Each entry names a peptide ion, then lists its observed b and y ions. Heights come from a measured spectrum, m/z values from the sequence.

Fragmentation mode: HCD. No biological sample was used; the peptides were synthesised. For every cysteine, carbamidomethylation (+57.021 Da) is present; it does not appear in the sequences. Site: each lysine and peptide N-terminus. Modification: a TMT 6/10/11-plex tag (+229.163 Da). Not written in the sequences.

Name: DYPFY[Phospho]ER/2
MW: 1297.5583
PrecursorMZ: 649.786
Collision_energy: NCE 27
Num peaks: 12
175.119 619 y(1)
304.162 60 y(2)
345.197 999 b(1)
508.260 529 b(2)
547.191 30 y(3)
605.313 40 b(3)
694.260 40 y(4)
752.382 300 b(4)
791.312 370 y(5)
954.376 529 y(6)
995.411 90 b(5)
1124.454 300 b(6)

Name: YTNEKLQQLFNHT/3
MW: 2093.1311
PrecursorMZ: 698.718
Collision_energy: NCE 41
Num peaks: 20
120.066 10 y(1)
129.066 20 y(2)²⁺
257.124 490 y(2)
371.167 100 y(3)
393.234 230 b(1)
494.281 100 b(2)
518.236 20 y(4)
547.816 779 b(5)²⁺
604.358 480 b(6)²⁺
608.324 130 b(3)
631.320 10 y(5)
668.387 809 b(7)²⁺
732.417 999 b(8)²⁺
737.367 150 b(4)
788.959 300 b(9)²⁺
862.493 90 b(10)²⁺
919.514 90 b(11)²⁺
1094.625 30 b(5)
1207.709 20 b(6)
1335.767 10 b(7)

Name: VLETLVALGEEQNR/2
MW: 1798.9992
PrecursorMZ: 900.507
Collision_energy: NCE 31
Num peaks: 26
175.119 190 y(1)
289.162 50 y(2)
329.239 999 b(1)
417.220 260 y(3)
442.323 450 b(2)
546.263 320 y(4)
571.365 629 b(3)
672.413 390 b(4)
675.306 70 y(5)
732.327 440 y(6)
785.497 539 b(5)
845.411 340 y(7)
884.565 829 b(6)
916.448 699 y(8)
955.603 609 b(7)
1015.517 500 y(9)
1068.687 360 b(8)
1125.708 80 b(9)
1128.601 240 y(10)
1229.648 450 y(11)
1254.751 180 b(10)
1358.691 360 y(12)
1383.793 110 b(11)
1471.775 709 y(13)
1511.852 30 b(12)
1625.895 80 b(13)

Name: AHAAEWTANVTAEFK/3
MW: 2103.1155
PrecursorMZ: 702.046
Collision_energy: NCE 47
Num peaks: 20
219.637 410 b(2)²⁺
255.155 649 b(3)²⁺
290.674 509 b(4)²⁺
301.207 500 b(1)
355.195 619 b(5)²⁺
376.276 649 y(1)
438.266 999 b(2)
448.235 130 b(6)²⁺
498.759 130 b(7)²⁺
509.303 769 b(3)
523.344 470 y(2)
534.277 30 b(8)²⁺
580.340 619 b(4)
652.387 180 y(3)
709.383 709 b(5)
723.424 160 y(4)
824.472 160 y(5)
895.462 40 b(6)
923.540 20 y(6)
996.510 10 b(7)

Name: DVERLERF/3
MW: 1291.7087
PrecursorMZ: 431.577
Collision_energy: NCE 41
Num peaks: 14
166.086 90 y(1)
226.119 40 y(3)²⁺
322.187 140 y(2)
345.197 999 b(1)
360.711 60 y(5)²⁺
365.208 200 b(4)²⁺
421.750 30 b(5)²⁺
425.233 20 y(6)²⁺
444.266 430 b(2)
451.230 140 y(3)
474.767 130 y(7)²⁺
486.272 130 b(6)²⁺
564.314 230 y(4)
573.308 250 b(3)